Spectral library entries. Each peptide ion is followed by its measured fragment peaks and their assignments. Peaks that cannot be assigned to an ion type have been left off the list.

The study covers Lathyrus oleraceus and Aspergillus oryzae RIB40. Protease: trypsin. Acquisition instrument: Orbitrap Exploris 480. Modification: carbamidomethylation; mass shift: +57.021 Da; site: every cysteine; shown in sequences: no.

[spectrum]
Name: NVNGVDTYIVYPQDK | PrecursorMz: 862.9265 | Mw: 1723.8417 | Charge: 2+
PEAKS
147.1136,3 [y1] | 172.0725,11 [int. NG]
186.1239,69 [a2] | 214.1187,35 [b2]
226.1175,6 [int. PQ] | 262.1371,4 [y2]
271.1403,12 [int. VNG] | 328.1638,6 [b3]
341.1439,6 [int. PQD] | 368.1556,4 [b4-NH3]
380.1460,3 [int. DTY] | 385.1792,14 [b4]
390.2003,4 [y3] | 456.2568,8 [a5]
467.2278,4 [b5-NH3] | 477.2729,4 [int. TYIV]
484.2550,4 [b5] | 487.2518,100 [y4]
493.2284,5 [int. DTYI] | 632.3059,5 [y5-H2O]
650.3157,51 [y5] | 749.3834,27 [y6]
845.3825,6 [b8-H2O] | 976.4781,4 [b9]
1025.5284,14 [y8] | 1126.5699,15 [y9]
1241.6049,38 [y10] | 1397.7064,18 [y12]
1494.7300,4 [y13-NH3] | 1511.7396,21 [y13]
Confidence: 99%

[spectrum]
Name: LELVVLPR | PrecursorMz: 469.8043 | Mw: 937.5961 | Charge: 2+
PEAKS
215.1382,71 [a2] | 243.1336,70 [b2]
255.1456,21 [y2-NH3] | 356.2203,23 [b3]
385.2572,18 [y3] | 484.3231,71 [y4]
583.3889,55 [y5] | 696.4777,100 [y6]
825.5288,18 [y7]
Confidence: 99%

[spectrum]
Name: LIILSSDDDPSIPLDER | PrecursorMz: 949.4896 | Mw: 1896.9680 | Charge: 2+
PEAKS
175.1204,9 [y1] | 185.0904,9 [int. PS]
199.1813,28 [a2] | 227.1750,60 [b2]
304.1616,27 [y2] | 340.2596,44 [b3]
629.3254,100 [y5] | 926.4943,87 [y8]
1271.5771,14 [y11] | 1445.6263,42 [y13]
1558.7263,21 [y14]
Confidence: 99%